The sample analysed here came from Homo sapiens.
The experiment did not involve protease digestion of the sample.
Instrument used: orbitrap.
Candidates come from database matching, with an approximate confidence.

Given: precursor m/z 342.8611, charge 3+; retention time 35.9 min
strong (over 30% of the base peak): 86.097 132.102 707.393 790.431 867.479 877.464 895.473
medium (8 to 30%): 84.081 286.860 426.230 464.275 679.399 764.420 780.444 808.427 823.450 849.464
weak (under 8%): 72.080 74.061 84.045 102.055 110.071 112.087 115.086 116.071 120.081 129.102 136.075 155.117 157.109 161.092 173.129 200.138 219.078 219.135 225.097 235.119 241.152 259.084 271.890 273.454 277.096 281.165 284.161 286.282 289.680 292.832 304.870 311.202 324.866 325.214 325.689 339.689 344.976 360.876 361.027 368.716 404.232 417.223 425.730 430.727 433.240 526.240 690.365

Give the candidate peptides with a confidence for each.
RPRAPETSL
Conf.: very high

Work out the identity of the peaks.
74.06 → Imm-T
84.05 → Imm-E-H2O
86.10 → Imm-L/I
102.06 → Imm-E
112.09 → Imm-R-NH3
132.10 → y(1)
219.14 → y(2)
241.15 → b(4)^2+
281.17 → b(5)-NH3^2+
289.68 → b(5)^2+
464.28 → b(4)-NH3
679.40 → a(6)
690.37 → b(6)-NH3
707.39 → b(6)
790.43 → b(7)-H2O
867.48 → a(8)
877.46 → b(8)-H2O
895.47 → b(8)

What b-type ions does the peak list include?
b4, b5, b6 and b8.

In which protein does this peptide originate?
Ubiquitin carboxyl-terminal hydrolase 40 (USP40, Q9NVE5), residues 1219 to 1227.